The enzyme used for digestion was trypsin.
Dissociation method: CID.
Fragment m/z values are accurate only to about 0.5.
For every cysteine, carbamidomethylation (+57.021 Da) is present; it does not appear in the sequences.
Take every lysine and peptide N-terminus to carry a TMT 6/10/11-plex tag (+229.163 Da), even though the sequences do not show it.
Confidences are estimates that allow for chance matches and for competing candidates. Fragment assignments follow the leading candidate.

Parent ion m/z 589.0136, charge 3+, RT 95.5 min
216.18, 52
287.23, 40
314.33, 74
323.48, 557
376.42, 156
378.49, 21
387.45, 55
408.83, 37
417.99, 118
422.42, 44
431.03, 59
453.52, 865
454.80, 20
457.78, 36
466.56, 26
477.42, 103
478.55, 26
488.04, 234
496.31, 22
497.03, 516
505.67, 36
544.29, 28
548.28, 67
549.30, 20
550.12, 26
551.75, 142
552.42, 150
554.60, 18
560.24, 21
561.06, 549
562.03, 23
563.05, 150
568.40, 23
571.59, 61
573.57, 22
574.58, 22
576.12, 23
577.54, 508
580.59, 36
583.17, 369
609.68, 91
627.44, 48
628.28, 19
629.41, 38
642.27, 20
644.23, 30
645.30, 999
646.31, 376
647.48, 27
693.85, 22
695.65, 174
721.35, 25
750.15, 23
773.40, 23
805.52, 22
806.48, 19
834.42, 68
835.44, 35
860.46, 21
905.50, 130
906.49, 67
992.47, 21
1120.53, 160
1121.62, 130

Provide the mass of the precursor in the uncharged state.
Evaluating 3 × (m/z − 1.00728) gives 1764.019 Da.

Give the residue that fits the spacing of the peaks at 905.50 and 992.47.
Gap 86.97: serine (S), residue mass 87.03.

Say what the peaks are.
323.48 is y4^2, 376.42 is y1, 417.99 is b6^2, 453.52 is b7^2, 477.42 is y2, 478.55 is y2 isotope, 488.04 is b8-18^2, 497.03 is b8^2, 548.28 is y3, 551.75 is b9-18^2, 561.06 is b9^2, 577.54 is b3, 583.17 is p-18^3, 609.68 is b10^2, 627.44 is y4-18, 628.28 is y4-18 isotope, 645.30 is y4, 646.31 is y4 isotope, 695.65 is b12^2, 721.35 is b5, 773.40 is y5, 834.42 is b6, 835.44 is b6 isotope, 860.46 is y6, 905.50 is b7, 906.49 is b7 isotope, 992.47 is b8, 1120.53 is b9, 1121.62 is b9 isotope

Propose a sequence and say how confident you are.
SFLGSLASQPATK, 99%

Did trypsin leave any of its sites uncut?
No, none.